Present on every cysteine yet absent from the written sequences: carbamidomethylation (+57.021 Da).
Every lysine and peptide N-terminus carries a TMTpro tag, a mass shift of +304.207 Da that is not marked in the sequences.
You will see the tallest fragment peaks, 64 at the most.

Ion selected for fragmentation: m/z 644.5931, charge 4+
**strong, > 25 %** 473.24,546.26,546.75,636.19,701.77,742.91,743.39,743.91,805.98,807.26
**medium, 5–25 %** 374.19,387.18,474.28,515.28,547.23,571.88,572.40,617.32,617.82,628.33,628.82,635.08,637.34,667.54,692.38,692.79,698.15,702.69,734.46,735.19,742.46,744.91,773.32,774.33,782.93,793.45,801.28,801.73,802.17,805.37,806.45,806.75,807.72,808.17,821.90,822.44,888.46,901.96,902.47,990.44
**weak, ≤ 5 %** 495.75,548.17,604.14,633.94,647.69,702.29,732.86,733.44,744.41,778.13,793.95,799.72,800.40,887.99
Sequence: KEYILNDTGCHYVGAAR
Certainty: 99%
PTMs: only the fixed ones; Calculated mass: 2574.3510 Da; Precursor error: -3.0 ppm; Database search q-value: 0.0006; Measured neutral mass: 2574.343 Da; Stretches of unproven order: K1-Y3, N6-D7, G14-A16
Ions assigned:
b7++: 742.91
y10++: 546.26
y6: 636.19
y5: 473.24
b4++: 571.88
y7: 773.32
b5++: 628.33
b10++: 901.96
y6 iso1: 637.34
b16+++: 801.28
y4: 374.19
b9++: 822.44
y7 iso1: 774.33
b3++: 515.28
y7++: 387.18
y5 iso1: 474.28
y9: 990.44
b8++: 793.45
y9++: 495.75

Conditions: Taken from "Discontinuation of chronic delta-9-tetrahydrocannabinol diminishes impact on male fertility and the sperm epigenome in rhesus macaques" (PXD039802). The sample originates from Macaca mulatta. Sample details: run type: fraction series; material: seminal fluid; mixed conditions: pre-THC, moderate THC, heavy THC and post-discontinuation samples plus pooled reference. The enzyme used for digestion was trypsin. Acquisition instrument: Orbitrap Fusion. The fragment scans are low resolution (about ±0.5 m/z).